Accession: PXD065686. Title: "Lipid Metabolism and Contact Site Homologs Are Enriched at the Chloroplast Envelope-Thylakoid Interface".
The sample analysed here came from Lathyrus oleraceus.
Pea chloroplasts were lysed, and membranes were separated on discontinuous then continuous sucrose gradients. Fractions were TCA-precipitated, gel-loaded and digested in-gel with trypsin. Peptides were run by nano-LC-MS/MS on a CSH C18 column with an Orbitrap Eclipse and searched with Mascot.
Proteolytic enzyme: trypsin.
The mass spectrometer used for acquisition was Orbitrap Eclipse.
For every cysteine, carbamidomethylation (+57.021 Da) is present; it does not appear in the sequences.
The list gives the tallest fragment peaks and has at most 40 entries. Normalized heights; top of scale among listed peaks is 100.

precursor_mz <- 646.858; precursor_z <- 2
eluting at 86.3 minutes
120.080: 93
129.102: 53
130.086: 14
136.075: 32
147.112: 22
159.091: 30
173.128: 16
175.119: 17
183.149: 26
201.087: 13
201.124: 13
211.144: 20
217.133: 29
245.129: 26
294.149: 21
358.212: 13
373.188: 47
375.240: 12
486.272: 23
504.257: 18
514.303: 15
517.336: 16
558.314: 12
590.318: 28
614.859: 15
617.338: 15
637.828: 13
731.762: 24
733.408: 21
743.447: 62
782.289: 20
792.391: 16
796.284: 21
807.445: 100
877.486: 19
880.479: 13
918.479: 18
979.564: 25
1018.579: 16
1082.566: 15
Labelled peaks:
y1: 147.112
y2: 294.149
y7: 807.445
y9: 1082.566
y10++: 590.318
b2: 211.144
b3: 358.212
b4: 486.272
y1-H2O: 129.102
y1-NH3: 130.086
y7-CH4SO: 743.447
y8-NH3: 918.479
y9-CH4SO: 1018.579
y10-CH4SO++: 558.314
a2: 183.149
parent-CH4SO++: 614.859
internal-PFQ: 373.188
internal-PFGLV: 514.303
imm F: 120.080
Hits: {"LPFQPFGLVM(+15.99)K": "secure"}
Molecular formula: C63H97N13O14S; Calculated mass: 1291.6999 Da; Matched intensity: 60%; Protein match: Calcium load-activated calcium channel (KIW84_033032, A0A9D4Y074); Position in protein: 123-133; Species: Pisum sativum; Neutral mass: 1291.701 Da